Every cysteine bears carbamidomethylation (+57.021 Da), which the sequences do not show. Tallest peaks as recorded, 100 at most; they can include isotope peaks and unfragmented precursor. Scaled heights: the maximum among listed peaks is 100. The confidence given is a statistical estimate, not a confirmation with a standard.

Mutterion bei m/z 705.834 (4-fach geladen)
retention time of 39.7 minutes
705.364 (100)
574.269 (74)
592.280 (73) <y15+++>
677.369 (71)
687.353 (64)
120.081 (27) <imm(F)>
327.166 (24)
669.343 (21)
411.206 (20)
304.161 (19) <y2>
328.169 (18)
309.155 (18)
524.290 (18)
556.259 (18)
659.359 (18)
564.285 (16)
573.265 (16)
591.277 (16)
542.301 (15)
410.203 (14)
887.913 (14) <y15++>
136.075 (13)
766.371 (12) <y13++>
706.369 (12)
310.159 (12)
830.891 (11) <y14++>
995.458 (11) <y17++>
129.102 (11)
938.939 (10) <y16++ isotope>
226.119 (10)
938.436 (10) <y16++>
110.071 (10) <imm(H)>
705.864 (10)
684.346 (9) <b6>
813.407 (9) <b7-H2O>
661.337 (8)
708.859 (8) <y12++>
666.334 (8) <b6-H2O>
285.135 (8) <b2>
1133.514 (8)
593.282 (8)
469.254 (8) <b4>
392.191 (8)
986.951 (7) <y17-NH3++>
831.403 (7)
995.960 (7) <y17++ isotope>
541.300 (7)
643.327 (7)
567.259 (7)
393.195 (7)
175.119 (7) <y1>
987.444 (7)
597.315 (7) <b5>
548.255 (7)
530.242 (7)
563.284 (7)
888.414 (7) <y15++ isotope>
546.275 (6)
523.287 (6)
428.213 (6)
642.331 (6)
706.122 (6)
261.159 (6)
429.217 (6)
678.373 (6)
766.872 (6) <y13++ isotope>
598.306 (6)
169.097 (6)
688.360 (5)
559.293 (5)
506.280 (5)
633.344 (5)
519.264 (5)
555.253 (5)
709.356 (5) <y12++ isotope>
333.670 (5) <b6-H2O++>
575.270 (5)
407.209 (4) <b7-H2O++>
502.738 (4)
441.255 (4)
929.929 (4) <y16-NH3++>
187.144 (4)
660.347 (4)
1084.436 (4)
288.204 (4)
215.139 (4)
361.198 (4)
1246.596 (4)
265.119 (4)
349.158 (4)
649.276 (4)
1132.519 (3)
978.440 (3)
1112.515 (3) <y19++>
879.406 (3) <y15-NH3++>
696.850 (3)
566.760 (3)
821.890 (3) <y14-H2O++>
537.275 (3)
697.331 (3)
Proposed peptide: HFLAQSFNTNEDTAEKLRSPDDER
Reliability: 99%
Modified residues: none
Bond coverage: 12 of 23
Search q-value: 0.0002
Order taken from the database: H1-F2, L3-A4, T13-D22

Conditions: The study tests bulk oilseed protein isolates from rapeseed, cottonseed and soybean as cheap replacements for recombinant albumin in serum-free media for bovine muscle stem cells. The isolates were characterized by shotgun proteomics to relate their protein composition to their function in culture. Enzymatic digestion was performed using trypsin. The peptide ions were fragmented by HCD; the mass spectrometer was Orbitrap Exploris 480.